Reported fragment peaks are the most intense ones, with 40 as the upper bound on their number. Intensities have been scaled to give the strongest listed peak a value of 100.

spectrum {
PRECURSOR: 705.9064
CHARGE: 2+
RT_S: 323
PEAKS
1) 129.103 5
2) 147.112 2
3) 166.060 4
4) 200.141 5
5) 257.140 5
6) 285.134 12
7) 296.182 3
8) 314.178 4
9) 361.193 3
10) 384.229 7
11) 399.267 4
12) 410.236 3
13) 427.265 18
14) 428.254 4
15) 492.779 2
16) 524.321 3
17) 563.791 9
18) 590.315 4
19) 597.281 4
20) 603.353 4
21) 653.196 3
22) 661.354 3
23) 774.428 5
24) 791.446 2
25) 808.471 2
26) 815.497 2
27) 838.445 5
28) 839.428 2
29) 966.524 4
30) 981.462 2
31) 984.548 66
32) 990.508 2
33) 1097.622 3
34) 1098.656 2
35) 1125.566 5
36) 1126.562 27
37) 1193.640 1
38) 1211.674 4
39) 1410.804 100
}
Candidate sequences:
#1 AKNIPLGNPGSSKK (0.90)
Mods: none | Monoisotopic mass: 1409.7991 Da | Error: -0.6 ppm | Intensity explained: 66% | Bond coverage: 6 of 13 | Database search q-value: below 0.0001
Fragment matches: 129.103 (y1-H2O); 147.112 (y1); 200.141 (b2); 314.178 (b3); 410.236 (b4-NH3); 427.265 (b4); 492.779 (y10^2); 524.321 (b5); 603.353 (y6); 791.446 (b8-NH3); 808.471 (b8); 966.524 (y10-H2O); 984.548 (y10); 1097.622 (y11); 1193.640 (y12-H2O); 1211.674 (y12); 1410.804 (precursor)

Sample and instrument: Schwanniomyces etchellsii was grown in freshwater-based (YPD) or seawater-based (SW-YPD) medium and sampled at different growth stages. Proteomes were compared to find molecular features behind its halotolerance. Conditions of this sample: organism: Schwanniomyces etchellsii; strain: CECT 11406; material: yeast cells. The digest was prepared with trypsin. The instrument in this experiment was TripleTOF 6600+.